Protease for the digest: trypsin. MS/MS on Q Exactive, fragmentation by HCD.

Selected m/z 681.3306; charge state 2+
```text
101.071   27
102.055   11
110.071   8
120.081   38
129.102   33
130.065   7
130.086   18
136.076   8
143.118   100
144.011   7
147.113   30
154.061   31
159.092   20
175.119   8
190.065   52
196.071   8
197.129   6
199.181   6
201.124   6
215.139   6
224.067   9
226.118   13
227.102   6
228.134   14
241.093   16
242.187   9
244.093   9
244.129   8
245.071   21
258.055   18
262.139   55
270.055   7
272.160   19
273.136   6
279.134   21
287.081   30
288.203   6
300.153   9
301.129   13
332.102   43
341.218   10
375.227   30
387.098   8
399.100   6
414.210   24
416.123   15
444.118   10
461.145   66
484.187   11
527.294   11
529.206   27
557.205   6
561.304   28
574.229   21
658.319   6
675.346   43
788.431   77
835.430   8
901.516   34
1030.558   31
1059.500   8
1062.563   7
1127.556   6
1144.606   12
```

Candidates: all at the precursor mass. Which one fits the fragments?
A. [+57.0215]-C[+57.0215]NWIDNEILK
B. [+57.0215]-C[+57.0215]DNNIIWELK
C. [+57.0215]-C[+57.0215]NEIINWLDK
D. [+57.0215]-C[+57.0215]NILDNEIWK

Selected: C, [+57.0215]-C[+57.0215]NEIINWLDK. Totals of matched b and y ions: 4 for A, 2 for B, 12 for C and 4 for D.

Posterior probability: 0.90
Interpreted peaks:
y6+: 788.431
b3+: 461.145
y2+: 262.139
a1+: 190.065
b2+: 332.102
y5+: 675.346
y7+: 901.516
y1-H2O+: 129.102
y8+: 1030.558
y1+: 147.113
y3+: 375.227
y4+: 561.304
b4+: 574.229
W immonium: 159.092
y1-NH3+: 130.086
internal IN: 228.134
internal NW: 301.129
y9+: 1144.606
internal IINW: 527.294
E immonium: 102.055
b3-NH3+: 444.118
internal IIN: 341.218
internal NE: 244.093
y2-H2O+: 244.129
y5-NH3+: 658.319
b4-NH3+: 557.205
internal NW-CO: 273.136